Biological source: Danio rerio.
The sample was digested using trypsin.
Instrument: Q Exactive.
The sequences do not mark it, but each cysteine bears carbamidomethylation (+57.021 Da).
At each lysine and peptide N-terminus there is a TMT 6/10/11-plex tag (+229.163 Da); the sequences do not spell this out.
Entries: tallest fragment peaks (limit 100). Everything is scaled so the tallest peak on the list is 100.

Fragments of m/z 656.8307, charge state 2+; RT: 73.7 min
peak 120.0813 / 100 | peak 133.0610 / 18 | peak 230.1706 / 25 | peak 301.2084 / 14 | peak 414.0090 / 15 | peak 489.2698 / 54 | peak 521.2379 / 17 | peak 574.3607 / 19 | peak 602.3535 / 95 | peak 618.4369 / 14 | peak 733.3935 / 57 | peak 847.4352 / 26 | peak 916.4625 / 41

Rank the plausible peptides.
1) AMGIMNSFVN - 99%

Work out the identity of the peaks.
133.0610 is y_1 +N, 301.2084 is b_1 +A, 489.2698 is b_3 +MG, 602.3535 is b_4 +I, 733.3935 is b_5 +M, 847.4352 is b_6 +N, 916.4625 is b_7-H2O, 574.3607 is a_4, 120.0813 is Imm-F, 230.1706 is whole tag

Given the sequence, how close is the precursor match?
The m/z should be 656.8332 in theory, so the error is -3.8 ppm.

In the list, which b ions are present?
b1, b3, b4, b5 and b6.